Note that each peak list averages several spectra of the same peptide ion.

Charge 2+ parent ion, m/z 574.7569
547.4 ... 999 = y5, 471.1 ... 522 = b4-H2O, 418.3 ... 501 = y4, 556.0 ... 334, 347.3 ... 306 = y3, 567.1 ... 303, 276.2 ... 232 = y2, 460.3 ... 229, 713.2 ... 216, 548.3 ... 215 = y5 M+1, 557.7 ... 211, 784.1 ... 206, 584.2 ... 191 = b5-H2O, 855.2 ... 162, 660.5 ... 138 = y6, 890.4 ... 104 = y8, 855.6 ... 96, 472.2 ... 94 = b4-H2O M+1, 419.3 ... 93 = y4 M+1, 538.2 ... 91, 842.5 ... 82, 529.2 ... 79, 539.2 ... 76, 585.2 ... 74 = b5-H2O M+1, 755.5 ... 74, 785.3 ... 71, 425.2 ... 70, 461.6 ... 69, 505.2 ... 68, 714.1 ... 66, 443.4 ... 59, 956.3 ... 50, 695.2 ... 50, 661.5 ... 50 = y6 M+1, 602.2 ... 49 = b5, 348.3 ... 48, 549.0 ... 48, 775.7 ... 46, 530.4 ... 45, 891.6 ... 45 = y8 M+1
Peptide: EEDDIEAATR (prob. 99%)
Modifications: none | Chemical formula: C45H73N13O22 | Share of listed intensity explained: 56% | Bonds covered: 6 of 9 | From protein: PTS system mannitol-specific EIICBA component (mtlA, P00550) | Position in protein: 341-350 | Species: Escherichia coli | Order taken from the database: T9-R10

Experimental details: The sample analysed here came from Escherichia coli. These are CID spectra. Low-resolution MS/MS; allow 0.5 m/z on fragment masses.